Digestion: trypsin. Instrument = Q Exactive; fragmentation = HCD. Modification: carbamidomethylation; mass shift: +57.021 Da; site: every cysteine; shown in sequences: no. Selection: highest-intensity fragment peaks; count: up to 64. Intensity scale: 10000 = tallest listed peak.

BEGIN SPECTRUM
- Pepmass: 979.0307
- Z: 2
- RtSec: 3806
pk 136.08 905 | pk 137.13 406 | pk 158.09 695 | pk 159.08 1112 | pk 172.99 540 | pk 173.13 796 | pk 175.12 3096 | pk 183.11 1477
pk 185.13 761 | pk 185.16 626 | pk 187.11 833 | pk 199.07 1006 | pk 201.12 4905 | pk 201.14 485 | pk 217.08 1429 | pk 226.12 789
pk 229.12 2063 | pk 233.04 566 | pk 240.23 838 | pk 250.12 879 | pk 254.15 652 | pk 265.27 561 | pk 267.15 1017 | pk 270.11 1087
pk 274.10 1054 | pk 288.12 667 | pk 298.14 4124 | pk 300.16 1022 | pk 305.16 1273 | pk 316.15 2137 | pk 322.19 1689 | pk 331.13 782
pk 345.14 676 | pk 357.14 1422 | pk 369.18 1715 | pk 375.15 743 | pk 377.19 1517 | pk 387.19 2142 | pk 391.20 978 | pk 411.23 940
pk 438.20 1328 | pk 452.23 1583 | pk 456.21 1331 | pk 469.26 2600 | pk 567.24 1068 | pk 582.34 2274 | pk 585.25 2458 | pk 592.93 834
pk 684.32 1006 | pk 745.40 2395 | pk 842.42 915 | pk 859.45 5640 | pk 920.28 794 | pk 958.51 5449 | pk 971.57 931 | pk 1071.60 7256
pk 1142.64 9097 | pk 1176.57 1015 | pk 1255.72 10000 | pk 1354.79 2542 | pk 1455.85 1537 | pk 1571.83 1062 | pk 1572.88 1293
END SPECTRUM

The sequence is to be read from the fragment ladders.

Charge 2+ and m/z 979.0307 put the neutral mass of the precursor at 1956.047 Da.

We read the y series from the C-terminus, starting from water plus a proton (19.018):
y1 175.12: +156.10 = R
y2 322.19: +147.07 = F
y3 469.26: +147.07 = F
y4 582.34: +113.08 = L/I
y5 745.40: +163.06 = Y
y6 859.45: +114.05 = N
y7 958.51: +99.06 = V
y8 1071.60: +113.09 = L/I
y9 1142.64: +71.04 = A
y10 1255.72: +113.08 = L/I
y11 1354.79: +99.07 = V
y12 1455.85: +101.06 = T
Whole peptide (MH+) minus the last y ion: 501.20 = a gap of unknown composition

b ions in order from the N-terminus, measured from a proton (1.007):
b2 229.12: +228.11 = a gap consistent with D + L/I, or E + V, or M + P
b3 316.15: +87.03 = S
b4 387.19: +71.04 = A

Between the cleavages of b 387.19 and y 1455.85, by the precursor mass: 115.02 = D

From these steps alone: <228.11>SADTVLALVNYLFFR. I and L are not distinguished.

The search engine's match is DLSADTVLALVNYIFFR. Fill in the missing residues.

DL accounts for the 228.11 gap (calc. 228.111).
Its calculated mass is 1956.036 Da, and the precursor gives 1956.047.

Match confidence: near certain, 99%
Fragment matches:
136.08  immonium Y
158.09  y1-NH3
159.08  int(SA)
175.12  y1
185.13  int(LA)
199.07  int(DT-H2O)
201.12  a2
217.08  int(DT)
229.12  b2
270.11  int(ADT-H2O)
274.10  int(SAD)
288.12  int(ADT)
298.14  b3-H2O
305.16  y2-NH3
316.15  b3
322.19  y2
369.18  b4-H2O
375.15  int(SADT)
377.19  int(VNY)
387.19  b4
391.20  int(NYI)
452.23  y3-NH3
469.26  y3
582.34  y4
585.25  b6-H2O
684.32  b7-H2O
745.40  y5
842.42  y6-NH3
859.45  y6
958.51  y7
1071.60  y8
1142.64  y9
1255.72  y10
1354.79  y11
1455.85  y12